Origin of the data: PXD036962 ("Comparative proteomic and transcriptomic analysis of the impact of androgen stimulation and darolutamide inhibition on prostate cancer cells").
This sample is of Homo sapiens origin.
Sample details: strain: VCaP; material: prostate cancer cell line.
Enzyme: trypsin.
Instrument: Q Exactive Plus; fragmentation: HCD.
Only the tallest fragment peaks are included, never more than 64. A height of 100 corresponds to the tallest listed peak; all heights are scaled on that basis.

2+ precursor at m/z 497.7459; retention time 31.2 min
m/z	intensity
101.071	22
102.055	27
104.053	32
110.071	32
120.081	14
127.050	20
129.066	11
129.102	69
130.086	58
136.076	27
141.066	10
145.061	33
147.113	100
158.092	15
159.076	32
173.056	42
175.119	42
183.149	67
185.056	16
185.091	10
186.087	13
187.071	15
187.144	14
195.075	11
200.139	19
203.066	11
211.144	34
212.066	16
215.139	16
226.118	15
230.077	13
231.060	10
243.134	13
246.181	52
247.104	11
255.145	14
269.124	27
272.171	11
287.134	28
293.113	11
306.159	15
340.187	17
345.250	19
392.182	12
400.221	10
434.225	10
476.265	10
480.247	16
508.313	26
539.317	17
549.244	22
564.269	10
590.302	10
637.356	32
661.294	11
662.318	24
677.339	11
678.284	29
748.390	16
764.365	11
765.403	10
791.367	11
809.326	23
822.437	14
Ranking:
1. DGGQEYVVK (99%)
Molecular formula: C43H67N11O16; Share of listed intensity explained: 41%; Protein's organism: Homo sapiens; Residues whose order the peaks leave open: D1-G2
Fragment ions:
Imm-Q: 101.071
Imm-E: 102.055
y1-H2O: 129.102
y1-NH3: 130.086
Imm-Y: 136.076
a2: 145.061
y1: 147.113
b2: 173.056
b3-H2O: 212.066
b3: 230.077
y2: 246.181
y3: 345.250
int. EYV: 392.182
y4: 508.313
y5: 637.356
y6-NH3: 748.390
y7: 822.437